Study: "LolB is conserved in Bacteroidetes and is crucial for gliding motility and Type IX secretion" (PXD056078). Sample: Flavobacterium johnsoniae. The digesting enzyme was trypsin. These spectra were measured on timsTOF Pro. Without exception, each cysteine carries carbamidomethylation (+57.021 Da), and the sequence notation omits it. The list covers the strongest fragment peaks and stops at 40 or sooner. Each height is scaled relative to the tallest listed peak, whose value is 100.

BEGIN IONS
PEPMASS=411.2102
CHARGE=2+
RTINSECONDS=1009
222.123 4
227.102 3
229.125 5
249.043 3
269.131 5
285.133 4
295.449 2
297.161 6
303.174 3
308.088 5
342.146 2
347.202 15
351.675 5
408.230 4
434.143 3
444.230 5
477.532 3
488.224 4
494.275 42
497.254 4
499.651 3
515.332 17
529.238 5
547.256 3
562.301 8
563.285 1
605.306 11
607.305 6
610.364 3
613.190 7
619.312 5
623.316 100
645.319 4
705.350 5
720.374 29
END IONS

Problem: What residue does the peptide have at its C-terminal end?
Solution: Arginine (R).

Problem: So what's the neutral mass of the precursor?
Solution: 820.406 Da. Working: subtract the proton mass 1.00728 from the m/z, then multiply by 2.

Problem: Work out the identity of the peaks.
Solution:
227.102 → PE internal
229.125 → y2-NH3
347.202 → y3
494.275 → y4
605.306 → y5-H2O
623.316 → y5
720.374 → y6

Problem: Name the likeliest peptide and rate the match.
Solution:
- TPEFTAR (99%)

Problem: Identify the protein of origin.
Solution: Ancillary SecYEG translocon subunit/Cell division coordinator CpoB TPR domain-containing protein (BKM63_12280, A0A1J7BRK3), residues 457 to 463 (not unique: other genes encoding it, 1).

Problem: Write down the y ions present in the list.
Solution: y3, y4, y5 and y6.